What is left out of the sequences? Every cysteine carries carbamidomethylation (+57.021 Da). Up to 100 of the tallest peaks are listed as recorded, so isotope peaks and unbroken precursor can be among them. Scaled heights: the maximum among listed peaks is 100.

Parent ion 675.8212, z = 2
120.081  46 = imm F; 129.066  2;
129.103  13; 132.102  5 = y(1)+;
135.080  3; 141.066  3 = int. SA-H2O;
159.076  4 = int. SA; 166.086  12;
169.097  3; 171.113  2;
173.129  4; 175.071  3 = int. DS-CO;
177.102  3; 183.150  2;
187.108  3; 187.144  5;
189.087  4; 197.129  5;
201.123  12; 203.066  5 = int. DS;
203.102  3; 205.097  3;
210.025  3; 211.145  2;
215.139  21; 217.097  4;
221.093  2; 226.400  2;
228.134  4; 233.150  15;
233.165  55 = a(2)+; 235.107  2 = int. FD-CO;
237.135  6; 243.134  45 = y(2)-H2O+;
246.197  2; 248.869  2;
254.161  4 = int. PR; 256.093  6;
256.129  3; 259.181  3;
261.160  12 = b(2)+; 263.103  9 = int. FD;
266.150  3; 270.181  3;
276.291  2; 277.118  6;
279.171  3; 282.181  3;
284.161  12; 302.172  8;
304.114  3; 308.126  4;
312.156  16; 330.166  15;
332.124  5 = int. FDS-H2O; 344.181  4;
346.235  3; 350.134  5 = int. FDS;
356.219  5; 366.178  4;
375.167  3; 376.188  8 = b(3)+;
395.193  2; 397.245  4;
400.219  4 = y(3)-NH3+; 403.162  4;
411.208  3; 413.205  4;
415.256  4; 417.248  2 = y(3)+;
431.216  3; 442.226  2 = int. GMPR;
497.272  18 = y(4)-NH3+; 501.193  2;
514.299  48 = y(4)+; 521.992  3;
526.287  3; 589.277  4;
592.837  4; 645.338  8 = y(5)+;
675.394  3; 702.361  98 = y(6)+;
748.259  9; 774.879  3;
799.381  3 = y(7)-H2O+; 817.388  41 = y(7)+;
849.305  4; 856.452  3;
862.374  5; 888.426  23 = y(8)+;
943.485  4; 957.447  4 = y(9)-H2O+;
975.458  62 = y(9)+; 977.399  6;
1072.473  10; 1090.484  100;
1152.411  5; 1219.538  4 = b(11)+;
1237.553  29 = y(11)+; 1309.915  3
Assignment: IFDSADGMPREL
Assignment confidence: 99%
Calculated mass: 1349.6286 Da
Precursor error: -0.5 ppm
Explained intensity: 55%
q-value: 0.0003
Species: Caenorhabditis elegans
Order taken from the database: R10-E11

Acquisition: Source species: Caenorhabditis elegans. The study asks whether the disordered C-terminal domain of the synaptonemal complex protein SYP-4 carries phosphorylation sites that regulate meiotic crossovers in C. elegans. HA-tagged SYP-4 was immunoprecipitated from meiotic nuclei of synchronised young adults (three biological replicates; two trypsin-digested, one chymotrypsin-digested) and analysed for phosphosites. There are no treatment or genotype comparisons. Recorded for this sample: strain: syp-4::ha(ie29); gfp::cosa-1(meIs8); genotype: HA-tagged SYP-4, GFP-tagged COSA-1; material: meiotic nuclei from germline; time: young adult (48 hours after L1); medium: peptone-enriched nematode growth medium with E. coli OP50; treatment: bait: anti-HA antibody (SYP-4::HA); extract: anti-HA immunoprecipitation, in-gel digestion. For digestion, chymotrypsin was used.